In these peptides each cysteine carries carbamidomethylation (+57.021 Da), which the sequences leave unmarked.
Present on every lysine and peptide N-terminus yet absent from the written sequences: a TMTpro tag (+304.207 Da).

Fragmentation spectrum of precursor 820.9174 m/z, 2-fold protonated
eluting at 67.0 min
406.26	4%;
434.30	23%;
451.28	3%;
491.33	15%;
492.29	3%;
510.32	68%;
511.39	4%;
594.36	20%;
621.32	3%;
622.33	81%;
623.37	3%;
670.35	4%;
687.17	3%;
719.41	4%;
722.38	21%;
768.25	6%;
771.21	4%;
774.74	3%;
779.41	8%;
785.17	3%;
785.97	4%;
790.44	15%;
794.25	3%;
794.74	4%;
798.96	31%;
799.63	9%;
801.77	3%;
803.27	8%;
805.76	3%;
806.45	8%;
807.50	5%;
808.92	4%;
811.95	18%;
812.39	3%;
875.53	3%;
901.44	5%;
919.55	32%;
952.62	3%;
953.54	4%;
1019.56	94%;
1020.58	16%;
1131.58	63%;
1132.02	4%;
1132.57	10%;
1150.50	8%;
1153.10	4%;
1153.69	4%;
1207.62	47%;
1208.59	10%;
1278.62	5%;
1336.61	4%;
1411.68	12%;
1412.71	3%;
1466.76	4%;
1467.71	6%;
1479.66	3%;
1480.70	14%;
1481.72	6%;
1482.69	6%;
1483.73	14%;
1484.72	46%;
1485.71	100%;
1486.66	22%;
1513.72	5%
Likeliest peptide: EGMPVTPDFTSR (near certain)
Modifications: only the fixed ones; Theoretical neutral mass: 1639.8200 Da; Bonds covered: 8 of 11; Protein's organism: Streptomyces formicae; Measured neutral mass: 1639.820 Da; Order not shown by the fragments: V5-T6, P7-D8, T10-S11
Matched peaks: 406.26 -> a_1 | 434.30 -> b_1 | 491.33 -> b_2 | 510.32 -> y_4 | 511.39 -> y_4 13C | 594.36 -> a_3 | 622.33 -> b_3 | 623.37 -> b_3 13C | 719.41 -> b_4 | 722.38 -> y_6 | 790.44 -> a_5 | 806.45 -> y_7-NH3 | 811.95 -> parent-H2O²⁺ | 901.44 -> b_6-H2O | 919.55 -> b_6 | 1019.56 -> y_9 | 1020.58 -> y_9 13C | 1131.58 -> b_8 | 1150.50 -> y_10 | 1207.62 -> y_11 | 1208.59 -> y_11 13C | 1278.62 -> b_9 | 1466.76 -> b_11

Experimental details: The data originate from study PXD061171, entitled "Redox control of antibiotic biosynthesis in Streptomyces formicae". This one is from Streptomyces formicae. Experimental condition: material: whole-cell biomass; medium: SFM agar; time: 5 days growth. The enzyme used for digestion was trypsin. Instrument: Orbitrap Eclipse (fragmentation by CID). Fragment masses are of low resolution, good to about 0.5 m/z.